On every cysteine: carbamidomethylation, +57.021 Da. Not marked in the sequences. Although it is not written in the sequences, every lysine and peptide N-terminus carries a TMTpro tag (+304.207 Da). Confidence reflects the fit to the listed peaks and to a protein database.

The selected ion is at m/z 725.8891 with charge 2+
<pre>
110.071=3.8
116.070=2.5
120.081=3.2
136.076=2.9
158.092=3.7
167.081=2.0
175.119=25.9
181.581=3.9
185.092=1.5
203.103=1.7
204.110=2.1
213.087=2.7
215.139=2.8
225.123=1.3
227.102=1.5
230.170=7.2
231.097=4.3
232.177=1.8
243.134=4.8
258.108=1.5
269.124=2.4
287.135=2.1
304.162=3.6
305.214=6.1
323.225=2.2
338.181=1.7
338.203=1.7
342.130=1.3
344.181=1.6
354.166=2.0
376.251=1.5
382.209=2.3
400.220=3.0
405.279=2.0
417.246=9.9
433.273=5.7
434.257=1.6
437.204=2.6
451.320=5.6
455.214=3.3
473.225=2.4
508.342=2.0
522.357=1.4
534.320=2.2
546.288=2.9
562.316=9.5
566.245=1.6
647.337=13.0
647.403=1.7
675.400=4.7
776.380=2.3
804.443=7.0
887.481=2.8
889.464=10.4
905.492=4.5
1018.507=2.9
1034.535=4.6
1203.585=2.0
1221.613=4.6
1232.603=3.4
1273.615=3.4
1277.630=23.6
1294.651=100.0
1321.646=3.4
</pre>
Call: QELETELER
Certainty: very high
Share of listed intensity explained: 37%; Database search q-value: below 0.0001; Protein: Golgin subfamily A member 5 (Golga5, Q9QYE6); Protein positions: 527-535; Observed mass: 1449.764 Da
Identified fragments:
| m/z | ion |
|---|---|
| 175.119 | y1 |
| 304.162 | y2 |
| 417.246 | y3 |
| 546.288 | y4 |
| 647.337 | y5 |
| 776.380 | y6 |
| 889.464 | y7 |
| 1018.507 | y8 |
| 433.273 | b1 |
| 562.316 | b2 |
| 675.400 | b3 |
| 804.443 | b4 |
| 905.492 | b5 |
| 1034.535 | b6 |
| 158.092 | y1-17 |
| 287.135 | y2-17 |
| 400.220 | y3-17 |
| 887.481 | b5-18 |
| 405.279 | a1 |
| 534.320 | a2 |
| 647.403 | a3 |
| 344.181 | LET internal |
| 473.225 | ELET internal |
| 305.214 | tag ion |

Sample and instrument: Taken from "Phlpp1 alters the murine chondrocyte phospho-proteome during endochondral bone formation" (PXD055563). Species of origin: Mus musculus. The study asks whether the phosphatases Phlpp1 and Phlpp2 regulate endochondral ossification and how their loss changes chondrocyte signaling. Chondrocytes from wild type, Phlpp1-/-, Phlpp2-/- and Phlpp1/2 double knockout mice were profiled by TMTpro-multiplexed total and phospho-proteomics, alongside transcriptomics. Conditions of this sample: material: chondrocytes; extract: total protein (unenriched); fraction: 06. Enzyme: trypsin. MS/MS acquired on Orbitrap Fusion Lumos.